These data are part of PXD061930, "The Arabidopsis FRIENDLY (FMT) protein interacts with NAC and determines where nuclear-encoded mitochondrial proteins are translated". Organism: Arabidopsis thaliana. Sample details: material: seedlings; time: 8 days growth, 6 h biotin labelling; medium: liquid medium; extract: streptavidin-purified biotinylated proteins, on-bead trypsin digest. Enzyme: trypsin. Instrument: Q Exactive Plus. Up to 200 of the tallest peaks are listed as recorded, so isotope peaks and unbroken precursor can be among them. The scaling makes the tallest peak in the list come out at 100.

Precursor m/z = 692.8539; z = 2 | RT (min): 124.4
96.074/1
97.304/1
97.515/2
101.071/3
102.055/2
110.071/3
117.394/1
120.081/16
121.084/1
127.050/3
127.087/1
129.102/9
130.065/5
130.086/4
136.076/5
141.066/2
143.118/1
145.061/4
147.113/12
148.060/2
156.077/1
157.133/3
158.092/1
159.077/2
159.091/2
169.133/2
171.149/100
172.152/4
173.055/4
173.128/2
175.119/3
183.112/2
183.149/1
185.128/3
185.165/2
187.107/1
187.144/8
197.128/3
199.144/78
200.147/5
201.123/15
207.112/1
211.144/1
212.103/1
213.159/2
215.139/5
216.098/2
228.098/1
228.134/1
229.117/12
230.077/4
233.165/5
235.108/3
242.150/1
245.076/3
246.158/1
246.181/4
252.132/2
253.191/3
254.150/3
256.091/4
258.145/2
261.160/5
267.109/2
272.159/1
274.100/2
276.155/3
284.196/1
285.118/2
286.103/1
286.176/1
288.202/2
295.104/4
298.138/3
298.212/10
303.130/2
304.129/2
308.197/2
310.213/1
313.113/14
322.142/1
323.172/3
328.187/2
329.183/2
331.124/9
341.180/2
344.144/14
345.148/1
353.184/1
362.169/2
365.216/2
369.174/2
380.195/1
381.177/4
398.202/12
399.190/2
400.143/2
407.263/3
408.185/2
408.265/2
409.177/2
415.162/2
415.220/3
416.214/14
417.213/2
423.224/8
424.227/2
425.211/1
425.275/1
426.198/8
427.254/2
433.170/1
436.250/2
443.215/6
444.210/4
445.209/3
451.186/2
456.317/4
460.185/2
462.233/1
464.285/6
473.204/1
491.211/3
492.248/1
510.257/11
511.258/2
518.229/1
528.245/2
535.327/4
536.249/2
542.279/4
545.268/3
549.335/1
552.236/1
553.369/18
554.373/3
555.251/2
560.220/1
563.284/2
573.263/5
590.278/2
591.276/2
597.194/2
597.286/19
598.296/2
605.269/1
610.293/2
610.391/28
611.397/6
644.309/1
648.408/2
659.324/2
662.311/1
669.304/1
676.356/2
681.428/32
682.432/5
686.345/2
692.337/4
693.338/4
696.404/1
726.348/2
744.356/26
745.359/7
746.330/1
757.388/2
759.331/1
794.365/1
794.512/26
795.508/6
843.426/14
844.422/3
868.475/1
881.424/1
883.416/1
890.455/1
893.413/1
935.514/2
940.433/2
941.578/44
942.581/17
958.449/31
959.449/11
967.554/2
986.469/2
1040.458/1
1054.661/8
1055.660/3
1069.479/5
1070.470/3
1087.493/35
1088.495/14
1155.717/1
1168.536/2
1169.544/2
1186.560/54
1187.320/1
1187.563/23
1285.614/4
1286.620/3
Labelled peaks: {"147.113": "y1", "276.155": "y2", "423.224": "y3", "510.257": "y4", "597.286": "y5", "744.356": "y6", "843.426": "y7", "958.449": "y8", "1087.493": "y9", "1186.560": "y10", "199.144": "b2", "298.212": "b3", "427.254": "b4", "542.279": "b5", "129.102": "y1-H2O", "130.086": "y1-NH3", "258.145": "y2-H2O", "492.248": "y4-H2O", "726.348": "y6-H2O", "940.433": "y8-H2O", "1069.479": "y9-H2O", "1070.470": "y9-NH3", "171.149": "a2", "201.123": "int. VE-CO", "207.112": "int. FS-CO", "229.117": "int. VE", "235.108": "int. FS", "245.076": "int. ED", "304.129": "int. FSS-H2O", "322.142": "int. FSS", "328.187": "int. VVE", "344.144": "int. VED", "362.169": "int. DVF", "443.215": "int. VVED", "491.211": "int. EDVF", "102.055": "E immonium", "120.081": "F immonium", "121.084": "F immonium M+1", "172.152": "a2 M+1", "200.147": "b2 M+1", "345.148": "int. VED M+1", "424.227": "y3 M+1", "511.258": "y4 M+1", "745.359": "y6 M+1", "844.422": "y7 M+1", "959.449": "y8 M+1", "1088.495": "y9 M+1", "1187.563": "y10 M+1"}
First choice: VVVEDVFSSFEK (prob. 99%)
Mods: none
Formula: C64H97N13O21
Monoisotopic mass: 1383.6922 Da
Mass error: +0.8 ppm
Intensity explained: 52%
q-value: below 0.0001
Order taken from the database: none